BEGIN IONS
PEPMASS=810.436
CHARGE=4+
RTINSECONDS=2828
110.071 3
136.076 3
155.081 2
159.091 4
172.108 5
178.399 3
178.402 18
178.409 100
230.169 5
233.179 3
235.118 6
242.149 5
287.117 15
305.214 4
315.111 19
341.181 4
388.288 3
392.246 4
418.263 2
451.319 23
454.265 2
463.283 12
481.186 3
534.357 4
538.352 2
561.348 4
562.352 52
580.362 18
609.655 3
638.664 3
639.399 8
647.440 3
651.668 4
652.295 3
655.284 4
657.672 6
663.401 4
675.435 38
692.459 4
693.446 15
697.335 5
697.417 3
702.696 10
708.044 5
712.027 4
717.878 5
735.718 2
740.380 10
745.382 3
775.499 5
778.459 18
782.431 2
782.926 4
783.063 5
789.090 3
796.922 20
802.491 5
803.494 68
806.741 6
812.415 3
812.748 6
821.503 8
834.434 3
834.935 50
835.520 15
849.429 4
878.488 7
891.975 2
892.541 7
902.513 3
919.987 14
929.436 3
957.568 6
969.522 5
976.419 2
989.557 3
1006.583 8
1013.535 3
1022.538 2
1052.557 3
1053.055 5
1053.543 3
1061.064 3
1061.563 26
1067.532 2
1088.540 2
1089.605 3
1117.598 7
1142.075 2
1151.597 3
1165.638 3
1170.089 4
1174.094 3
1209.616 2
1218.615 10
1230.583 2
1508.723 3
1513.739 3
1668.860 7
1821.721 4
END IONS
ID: no reliable match

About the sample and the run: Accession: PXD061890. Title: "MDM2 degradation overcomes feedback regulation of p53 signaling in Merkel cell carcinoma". The analysed material came from Homo sapiens. The proteins underwent trypsin digestion. The instrument was Orbitrap Fusion Lumos, and the fragmentation method was HCD.